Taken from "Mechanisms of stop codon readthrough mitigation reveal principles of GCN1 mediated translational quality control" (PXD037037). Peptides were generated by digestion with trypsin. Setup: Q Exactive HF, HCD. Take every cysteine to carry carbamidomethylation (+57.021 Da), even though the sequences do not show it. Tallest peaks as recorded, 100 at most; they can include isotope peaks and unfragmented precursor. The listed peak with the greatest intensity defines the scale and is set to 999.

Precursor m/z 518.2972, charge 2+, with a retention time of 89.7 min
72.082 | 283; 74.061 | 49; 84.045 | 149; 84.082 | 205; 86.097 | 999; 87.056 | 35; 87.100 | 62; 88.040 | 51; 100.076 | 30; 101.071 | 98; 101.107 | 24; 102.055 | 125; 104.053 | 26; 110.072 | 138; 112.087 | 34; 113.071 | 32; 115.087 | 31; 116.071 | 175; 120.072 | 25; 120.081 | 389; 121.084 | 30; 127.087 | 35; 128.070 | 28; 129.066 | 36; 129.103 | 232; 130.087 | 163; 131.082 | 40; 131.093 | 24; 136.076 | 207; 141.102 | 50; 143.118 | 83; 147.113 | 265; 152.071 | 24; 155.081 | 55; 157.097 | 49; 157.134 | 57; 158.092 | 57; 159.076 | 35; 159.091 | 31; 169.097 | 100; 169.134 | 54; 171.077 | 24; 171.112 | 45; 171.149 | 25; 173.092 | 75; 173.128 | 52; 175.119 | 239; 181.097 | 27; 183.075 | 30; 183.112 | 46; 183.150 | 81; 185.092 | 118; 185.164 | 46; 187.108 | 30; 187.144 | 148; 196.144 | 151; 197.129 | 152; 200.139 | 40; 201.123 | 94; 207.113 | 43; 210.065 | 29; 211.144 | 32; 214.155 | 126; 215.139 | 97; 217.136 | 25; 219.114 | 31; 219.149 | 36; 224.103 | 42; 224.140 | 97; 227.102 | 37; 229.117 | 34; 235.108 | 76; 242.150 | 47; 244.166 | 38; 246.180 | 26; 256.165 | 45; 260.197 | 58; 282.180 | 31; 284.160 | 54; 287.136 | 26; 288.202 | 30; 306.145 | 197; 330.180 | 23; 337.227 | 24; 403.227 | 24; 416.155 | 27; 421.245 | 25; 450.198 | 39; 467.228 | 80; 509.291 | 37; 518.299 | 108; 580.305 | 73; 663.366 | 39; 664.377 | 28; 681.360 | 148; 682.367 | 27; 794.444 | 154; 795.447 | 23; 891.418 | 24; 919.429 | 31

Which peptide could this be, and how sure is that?
QLLTIYER (0.99)

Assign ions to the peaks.
74.061 is immonium T, 84.045 is immonium E-H2O, 86.097 is immonium L/I, 87.100 is immonium L/I 13C, 101.071 is a1+, 102.055 is immonium E, 112.087 is immonium R-NH3, 136.076 is immonium Y, 158.092 is y1-NH3+, 175.119 is y1+, 214.155 is a2+, 224.140 is b2-H2O+, 242.150 is b2+, 287.136 is y2-NH3+, 337.227 is b3-H2O+, 450.198 is y3-NH3+, 467.228 is y3+, 509.291 is p-H2O++, 518.299 is p++, 580.305 is y4+, 681.360 is y5+, 682.367 is y5+ 13C, 794.444 is y6+, 795.447 is y6+ 13C

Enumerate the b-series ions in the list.
b2.

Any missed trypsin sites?
None were missed.